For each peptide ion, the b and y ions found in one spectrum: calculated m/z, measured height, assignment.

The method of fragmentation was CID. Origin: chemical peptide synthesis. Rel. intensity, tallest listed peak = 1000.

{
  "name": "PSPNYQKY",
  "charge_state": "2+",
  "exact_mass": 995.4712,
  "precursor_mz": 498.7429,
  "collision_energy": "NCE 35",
  "productMz": [182.081, 185.092, 310.176, 396.188, 406.701, 408.206, 438.235, 450.217, 559.251, 601.298, 687.310, 715.341, 812.394, 815.405, 899.426],
  "intensity": [70, 280, 90, 30, 640, 40, 40, 100, 70, 60, 150, 40, 1000, 100, 100],
  "assignment": ["y1", "b2", "y2", "b4", "y6^2+", "b7^2+", "y3", "y7^2+", "b5", "y4", "b6", "y5", "y6", "b7", "y7"]
}

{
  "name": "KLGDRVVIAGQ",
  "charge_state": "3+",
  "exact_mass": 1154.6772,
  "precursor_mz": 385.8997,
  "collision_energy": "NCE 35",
  "productMz": [147.076, 204.098, 275.135, 371.732, 441.282, 476.801, 505.311, 514.298, 570.336],
  "intensity": [80, 70, 40, 10, 340, 1000, 640, 200, 140],
  "assignment": ["y1", "y2", "y3", "y7^2+", "b8^2+", "b9^2+", "b10^2+", "y10^2+", "b5"]
}

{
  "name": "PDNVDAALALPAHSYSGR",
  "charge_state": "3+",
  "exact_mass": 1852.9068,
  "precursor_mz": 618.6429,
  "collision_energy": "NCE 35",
  "productMz": [213.087, 319.172, 327.130, 353.667, 389.186, 426.198, 437.712, 482.236, 494.254, 529.773, 541.225, 569.268, 586.315, 621.833, 643.330, 657.352, 683.299, 686.846, 706.327, 714.865, 764.399, 768.378, 777.364, 796.384, 821.421, 840.405, 867.421, 874.417, 878.934, 980.505, 987.501, 1058.538, 1171.622],
  "intensity": [60, 10, 150, 120, 30, 140, 450, 60, 150, 210, 130, 190, 270, 20, 40, 360, 130, 30, 190, 1000, 220, 30, 70, 190, 560, 10, 230, 990, 310, 100, 110, 80, 20],
  "assignment": ["b2", "y3", "b3", "y6^2+", "y7^2+", "b4", "y8^2+", "y4", "y9^2+", "y10^2+", "b5", "y5", "y11^2+", "y12^2+", "b13^2+", "y13^2+", "b7", "b14^2+", "y6", "y14^2+", "y15^2+", "b15^2+", "y7", "b8", "y16^2+", "b17^2+", "b9", "y8", "y17^2+", "b10", "y9", "y10", "y11"]
}